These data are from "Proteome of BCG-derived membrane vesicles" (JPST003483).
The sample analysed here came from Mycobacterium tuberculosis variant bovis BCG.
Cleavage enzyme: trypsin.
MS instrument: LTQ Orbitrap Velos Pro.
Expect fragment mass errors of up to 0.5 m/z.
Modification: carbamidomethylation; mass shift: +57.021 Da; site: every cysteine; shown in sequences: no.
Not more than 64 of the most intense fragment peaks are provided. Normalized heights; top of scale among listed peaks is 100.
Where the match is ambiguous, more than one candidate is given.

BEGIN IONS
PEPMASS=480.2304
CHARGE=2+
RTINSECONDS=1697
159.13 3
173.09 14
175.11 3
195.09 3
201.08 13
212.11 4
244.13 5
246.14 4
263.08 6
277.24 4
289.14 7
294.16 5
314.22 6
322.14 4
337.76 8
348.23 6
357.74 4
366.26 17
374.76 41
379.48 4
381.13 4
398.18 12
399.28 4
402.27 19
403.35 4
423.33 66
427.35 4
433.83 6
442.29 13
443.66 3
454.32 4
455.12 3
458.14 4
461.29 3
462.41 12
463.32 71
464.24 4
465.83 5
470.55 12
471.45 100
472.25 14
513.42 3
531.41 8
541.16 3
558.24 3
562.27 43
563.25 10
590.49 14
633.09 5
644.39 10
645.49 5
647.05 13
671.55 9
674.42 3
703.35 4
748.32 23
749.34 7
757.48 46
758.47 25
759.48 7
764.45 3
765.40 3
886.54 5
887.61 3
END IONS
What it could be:
1) NPWCLNR 99%
Mods: only the fixed ones | Molecular formula: C41H62N14O11S | Monoisotopic mass: 958.4443 Da | From protein: Putative amidase AmiB2 (amiB2, P9WQ97) | Protein positions: 144-150 | Observed mass: 958.446 Da
Peak labels:
159.13	immonium W
175.11	y1
195.09	b2-NH3
212.11	b2
289.14	y2
374.76	y5(2+)
381.13	b3-NH3
398.18	b3
399.28	b3 13C
402.27	y3
403.35	y3 13C
423.33	y6(2+)
471.45	precursor-H2O(2+)
541.16	b4-NH3
558.24	b4
562.27	y4
563.25	y4 13C
748.32	y5
749.34	y5 13C